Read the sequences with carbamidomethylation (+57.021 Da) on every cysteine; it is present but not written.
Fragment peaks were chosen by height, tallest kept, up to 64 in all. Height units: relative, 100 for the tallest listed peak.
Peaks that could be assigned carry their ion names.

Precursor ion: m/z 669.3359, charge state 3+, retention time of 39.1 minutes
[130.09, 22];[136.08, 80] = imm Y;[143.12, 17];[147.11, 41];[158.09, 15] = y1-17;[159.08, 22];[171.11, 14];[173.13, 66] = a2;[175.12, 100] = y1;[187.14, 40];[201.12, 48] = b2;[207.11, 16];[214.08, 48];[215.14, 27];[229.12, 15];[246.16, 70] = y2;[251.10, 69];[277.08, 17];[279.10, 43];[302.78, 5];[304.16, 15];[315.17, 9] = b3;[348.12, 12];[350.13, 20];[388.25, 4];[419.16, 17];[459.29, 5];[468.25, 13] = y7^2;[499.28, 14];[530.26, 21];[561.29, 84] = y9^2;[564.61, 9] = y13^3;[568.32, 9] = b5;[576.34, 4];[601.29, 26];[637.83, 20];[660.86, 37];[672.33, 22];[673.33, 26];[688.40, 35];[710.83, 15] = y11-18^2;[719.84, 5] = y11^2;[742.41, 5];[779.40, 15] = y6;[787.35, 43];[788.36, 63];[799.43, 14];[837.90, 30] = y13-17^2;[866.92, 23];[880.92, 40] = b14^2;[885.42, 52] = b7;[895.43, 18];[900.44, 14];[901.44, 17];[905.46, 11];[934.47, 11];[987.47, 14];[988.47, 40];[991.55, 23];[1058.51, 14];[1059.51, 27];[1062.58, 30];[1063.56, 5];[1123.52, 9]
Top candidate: SLNPRW[Oxidation]DGERLYQEAR (70%); or another sequence or form (30%)

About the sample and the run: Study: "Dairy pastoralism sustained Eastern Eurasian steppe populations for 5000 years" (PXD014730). Species: Homo sapiens. Dental calculus demineralized, proteins extracted with a modified SP3 protocol, digested and analysed by LC-MS/MS on a Thermo Q Exactive. Experimental condition: material: dental calculus; extract: demineralized, SP3 protein extraction. Peptides were produced with trypsin as the protease. Instrument: Q Exactive.